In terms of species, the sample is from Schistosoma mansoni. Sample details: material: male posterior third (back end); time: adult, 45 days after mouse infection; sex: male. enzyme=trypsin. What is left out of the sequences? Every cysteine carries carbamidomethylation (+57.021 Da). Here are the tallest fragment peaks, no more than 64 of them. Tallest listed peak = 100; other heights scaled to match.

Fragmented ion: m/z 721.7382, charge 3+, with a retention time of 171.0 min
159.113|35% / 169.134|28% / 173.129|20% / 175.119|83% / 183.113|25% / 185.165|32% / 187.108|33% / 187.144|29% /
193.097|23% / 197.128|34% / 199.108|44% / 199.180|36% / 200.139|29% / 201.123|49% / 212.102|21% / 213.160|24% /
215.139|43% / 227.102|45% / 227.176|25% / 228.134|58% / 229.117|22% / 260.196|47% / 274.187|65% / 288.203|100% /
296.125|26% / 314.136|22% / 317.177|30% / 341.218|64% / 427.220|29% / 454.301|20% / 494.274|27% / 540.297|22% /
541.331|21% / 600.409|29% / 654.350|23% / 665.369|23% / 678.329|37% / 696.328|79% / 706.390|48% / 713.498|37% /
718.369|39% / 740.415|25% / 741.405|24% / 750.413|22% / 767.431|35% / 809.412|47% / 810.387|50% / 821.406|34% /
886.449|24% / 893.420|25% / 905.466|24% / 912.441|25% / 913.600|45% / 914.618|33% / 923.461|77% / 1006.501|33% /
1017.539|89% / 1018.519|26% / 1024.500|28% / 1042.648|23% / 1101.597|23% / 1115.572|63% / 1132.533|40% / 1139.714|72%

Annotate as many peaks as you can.
260.20	y2
187.14	y3 2+
600.41	y5
713.50	y6
913.60	y8
1042.65	y9
1139.71	y10
215.14	b2
494.27	b5
696.33	b7
809.41	b8
923.46	b9
1024.50	b10
197.13	b2-H2O
678.33	b7-H2O
1006.50	b10-H2O
296.13	int(PES-H2O)
314.14	int(PES)
341.22	int(LLN)
427.22	int(PESL)
454.30	int(LLNL)

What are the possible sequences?
ITAAHSDLNTPESLLNLIIK (0.99)

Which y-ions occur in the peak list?
y2, y3, y5, y6, y8, y9 and y10.

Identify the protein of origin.
non-specific serine/threonine protein kinase (A0A5K4EZE5), residues 233 to 252.

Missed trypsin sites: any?
Missed cleavages: none.

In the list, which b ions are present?
b2, b5, b7, b8, b9 and b10.